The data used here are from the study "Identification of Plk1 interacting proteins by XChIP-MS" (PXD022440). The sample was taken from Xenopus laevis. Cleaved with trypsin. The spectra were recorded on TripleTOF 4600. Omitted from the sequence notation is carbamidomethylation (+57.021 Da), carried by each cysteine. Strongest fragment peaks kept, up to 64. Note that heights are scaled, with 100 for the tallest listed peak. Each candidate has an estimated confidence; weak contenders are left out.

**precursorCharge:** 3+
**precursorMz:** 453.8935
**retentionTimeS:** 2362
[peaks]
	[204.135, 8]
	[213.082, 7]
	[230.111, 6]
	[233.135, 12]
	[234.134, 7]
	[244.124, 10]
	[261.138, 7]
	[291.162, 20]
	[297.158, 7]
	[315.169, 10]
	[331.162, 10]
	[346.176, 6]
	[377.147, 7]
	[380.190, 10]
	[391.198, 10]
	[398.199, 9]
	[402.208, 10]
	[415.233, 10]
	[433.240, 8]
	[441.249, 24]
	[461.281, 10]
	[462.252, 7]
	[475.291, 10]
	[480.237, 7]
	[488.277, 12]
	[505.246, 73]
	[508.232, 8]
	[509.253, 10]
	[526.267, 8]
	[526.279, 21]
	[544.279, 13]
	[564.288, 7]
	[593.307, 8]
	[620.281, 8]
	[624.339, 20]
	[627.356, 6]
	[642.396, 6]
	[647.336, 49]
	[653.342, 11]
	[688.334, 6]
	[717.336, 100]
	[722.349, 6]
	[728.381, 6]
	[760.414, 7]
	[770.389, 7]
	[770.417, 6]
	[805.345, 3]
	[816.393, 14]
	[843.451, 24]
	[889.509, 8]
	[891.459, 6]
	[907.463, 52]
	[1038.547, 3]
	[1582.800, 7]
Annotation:
* 505.246 = y4
* 620.281 = y5 +D
* 717.336 = y6 +P
* 816.393 = y7 +V
* 315.169 = b4
* 544.279 = b6 +TQ
* 441.249 = y4-64
* 297.158 = b4-18
* 398.199 = b5-18
* 526.267 = b6-18
* 331.162 = internal-TTQ
Peptide: AAATTQVPDPM[Oxidation]NK
Match confidence: 90%
Theoretical neutral mass: 1358.6500 Da | Bonds covered: 5 of 12 | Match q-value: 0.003 | Residues the ladder does not order: A1-T4, T5-Q6, P10-K13